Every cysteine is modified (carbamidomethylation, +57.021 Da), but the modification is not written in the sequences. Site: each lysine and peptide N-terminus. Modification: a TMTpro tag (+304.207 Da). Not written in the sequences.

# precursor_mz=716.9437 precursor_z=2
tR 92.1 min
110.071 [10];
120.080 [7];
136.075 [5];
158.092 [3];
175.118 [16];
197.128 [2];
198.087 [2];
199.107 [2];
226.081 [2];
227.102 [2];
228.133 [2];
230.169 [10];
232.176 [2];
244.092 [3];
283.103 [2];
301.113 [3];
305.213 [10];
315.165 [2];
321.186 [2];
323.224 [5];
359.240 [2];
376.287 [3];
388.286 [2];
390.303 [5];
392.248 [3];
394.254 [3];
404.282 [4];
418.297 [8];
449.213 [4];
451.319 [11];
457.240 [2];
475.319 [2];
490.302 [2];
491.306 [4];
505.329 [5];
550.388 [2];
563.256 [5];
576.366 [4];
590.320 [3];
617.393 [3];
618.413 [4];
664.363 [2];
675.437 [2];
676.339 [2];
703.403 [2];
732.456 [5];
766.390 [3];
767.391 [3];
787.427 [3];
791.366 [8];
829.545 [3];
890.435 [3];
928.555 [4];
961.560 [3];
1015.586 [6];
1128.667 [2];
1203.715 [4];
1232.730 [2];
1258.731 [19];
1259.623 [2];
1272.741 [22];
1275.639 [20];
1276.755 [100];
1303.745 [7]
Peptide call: LSINTQLLAR (prob. 0.99)
Modifications: only the fixed ones | Formula: C57[13C]7H114N16[15N]2O18 | Share of listed intensity explained: 18% | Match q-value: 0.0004 | Measured neutral mass: 1431.873 Da | Order not fixed by the main ion series: T5-Q6, L8-A9
Peak annotations: 158.092: y1-17; 175.118: y1; 305.213: whole tag; 359.240: y3; 390.303: a1; 418.297: b1; 505.329: b2; 618.413: b3; 732.456: b4; 928.555: y8; 961.560: b6; 1015.586: y9

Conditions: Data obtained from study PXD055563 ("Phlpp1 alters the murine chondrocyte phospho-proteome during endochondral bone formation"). Biological source: Mus musculus. Digested with trypsin. Instrument | Orbitrap Fusion Lumos.